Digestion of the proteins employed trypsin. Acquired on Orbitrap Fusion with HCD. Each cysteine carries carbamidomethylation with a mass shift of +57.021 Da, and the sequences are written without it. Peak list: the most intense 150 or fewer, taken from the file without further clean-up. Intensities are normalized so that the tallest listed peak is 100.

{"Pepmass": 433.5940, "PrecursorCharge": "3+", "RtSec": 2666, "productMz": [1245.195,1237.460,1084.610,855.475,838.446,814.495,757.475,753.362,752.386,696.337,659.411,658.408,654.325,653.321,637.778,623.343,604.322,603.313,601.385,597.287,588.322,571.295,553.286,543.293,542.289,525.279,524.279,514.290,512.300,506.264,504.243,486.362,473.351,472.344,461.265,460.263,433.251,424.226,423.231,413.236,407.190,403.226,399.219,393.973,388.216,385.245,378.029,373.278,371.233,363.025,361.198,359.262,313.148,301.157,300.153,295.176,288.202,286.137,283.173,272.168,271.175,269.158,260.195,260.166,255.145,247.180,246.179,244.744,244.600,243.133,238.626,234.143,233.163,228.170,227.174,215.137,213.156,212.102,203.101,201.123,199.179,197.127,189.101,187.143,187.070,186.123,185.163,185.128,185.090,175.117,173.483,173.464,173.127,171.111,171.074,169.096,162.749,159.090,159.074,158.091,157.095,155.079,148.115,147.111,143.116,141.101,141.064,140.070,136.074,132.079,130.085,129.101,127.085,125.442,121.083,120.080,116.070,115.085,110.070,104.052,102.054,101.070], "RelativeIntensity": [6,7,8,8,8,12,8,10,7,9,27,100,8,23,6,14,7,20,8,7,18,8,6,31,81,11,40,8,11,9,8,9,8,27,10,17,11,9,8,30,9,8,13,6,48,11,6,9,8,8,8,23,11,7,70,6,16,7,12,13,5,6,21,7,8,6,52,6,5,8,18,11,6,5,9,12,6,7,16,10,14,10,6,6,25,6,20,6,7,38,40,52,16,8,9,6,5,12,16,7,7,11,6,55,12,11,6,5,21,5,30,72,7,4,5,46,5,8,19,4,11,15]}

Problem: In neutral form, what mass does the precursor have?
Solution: The m/z less the proton mass (1.00728), all multiplied by 3, is 1297.760 Da.

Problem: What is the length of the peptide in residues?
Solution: 13 residues in total.

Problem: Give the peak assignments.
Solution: 102.054 -> imm. E, 129.101 -> y1-H2O, 130.085 -> y1-NH3, 147.111 -> y1, 148.115 -> y1 isotope, 157.095 -> b3-H2O++, 212.102 -> internal GPG, 228.170 -> y2-H2O, 246.179 -> y2, 286.137 -> internal VGE, 300.153 -> internal GEL, 301.157 -> internal GEL isotope, 313.148 -> internal TGPG, 359.262 -> y3, 388.216 -> b4, 399.219 -> internal VGEL, 413.236 -> internal GELI, 472.344 -> y4, 473.351 -> y4 isotope, 514.290 -> a6, 524.279 -> b6-H2O, 525.279 -> b6-H2O isotope, 542.289 -> b6, 543.293 -> b6 isotope, 601.385 -> y5, 623.343 -> b7-H2O, 658.408 -> y6, 659.411 -> y6 isotope, 757.475 -> y7, 814.495 -> y8

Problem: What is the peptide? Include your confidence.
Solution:
  KTTGPGVGELIVK (prob. 0.99)

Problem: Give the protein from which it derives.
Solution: Histone H1 (ROHU_006938, A0A498MX99), residues 23 to 35 (not unique: other genes encoding it, 1).